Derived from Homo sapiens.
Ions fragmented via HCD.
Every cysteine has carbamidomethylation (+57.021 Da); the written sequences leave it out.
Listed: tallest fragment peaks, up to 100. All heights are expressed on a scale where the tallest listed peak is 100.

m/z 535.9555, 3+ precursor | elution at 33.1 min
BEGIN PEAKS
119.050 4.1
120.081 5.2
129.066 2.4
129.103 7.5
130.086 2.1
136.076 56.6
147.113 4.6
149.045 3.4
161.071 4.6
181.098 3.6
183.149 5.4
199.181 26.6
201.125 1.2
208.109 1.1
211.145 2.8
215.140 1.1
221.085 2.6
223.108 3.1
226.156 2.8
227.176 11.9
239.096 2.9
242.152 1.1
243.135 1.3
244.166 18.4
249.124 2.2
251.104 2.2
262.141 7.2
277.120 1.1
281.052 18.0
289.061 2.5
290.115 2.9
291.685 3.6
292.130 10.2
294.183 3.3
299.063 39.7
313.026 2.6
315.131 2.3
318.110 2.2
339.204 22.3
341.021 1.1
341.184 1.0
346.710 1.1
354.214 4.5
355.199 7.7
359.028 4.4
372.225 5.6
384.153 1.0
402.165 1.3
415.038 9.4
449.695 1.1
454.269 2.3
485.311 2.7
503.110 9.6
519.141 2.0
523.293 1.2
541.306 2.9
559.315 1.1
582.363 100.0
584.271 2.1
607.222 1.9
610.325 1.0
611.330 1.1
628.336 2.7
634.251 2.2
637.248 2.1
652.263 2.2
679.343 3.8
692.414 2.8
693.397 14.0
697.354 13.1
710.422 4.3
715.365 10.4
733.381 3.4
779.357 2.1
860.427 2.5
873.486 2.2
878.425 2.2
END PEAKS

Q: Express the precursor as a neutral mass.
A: From (m/z − 1.00728) × 3 we get 1604.845 Da.

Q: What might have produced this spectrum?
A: ILSGTSSSYQPIQPK (almost certain, 99%)

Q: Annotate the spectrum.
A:
m/z 147.113: y(1)
m/z 244.166: y(2)
m/z 372.225: y(3)
m/z 485.311: y(4)
m/z 582.363: y(5)
m/z 291.685: y(5)++
m/z 710.422: y(6)
m/z 873.486: y(7)
m/z 227.176: b(2)
m/z 559.315: b(6)
m/z 733.381: b(8)
m/z 129.103: y(1)-H2O
m/z 130.086: y(1)-NH3
m/z 226.156: y(2)-H2O
m/z 354.214: y(3)-H2O
m/z 355.199: y(3)-NH3
m/z 693.397: y(6)-NH3
m/z 454.269: b(5)-H2O
m/z 541.306: b(6)-H2O
m/z 628.336: b(7)-H2O
m/z 715.365: b(8)-H2O
m/z 878.425: b(9)-H2O
m/z 199.181: a(2)
m/z 183.149: PI-CO internal
m/z 201.125: LS internal
m/z 211.145: PI internal
m/z 223.108: SY-CO internal
m/z 242.152: IQ internal
m/z 251.104: SY internal
m/z 292.130: YQ internal
m/z 339.204: QPI internal
m/z 136.076: Y immonium

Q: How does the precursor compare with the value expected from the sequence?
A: By calculation the m/z is 535.9543, which means an error of +2.3 ppm.

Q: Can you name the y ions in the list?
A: y1, y2, y3, y4, y5, y6 and y7.

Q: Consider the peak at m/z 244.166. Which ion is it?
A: It is y(2) at m/z 244.166: the last 2 residues (PK), charge 1+.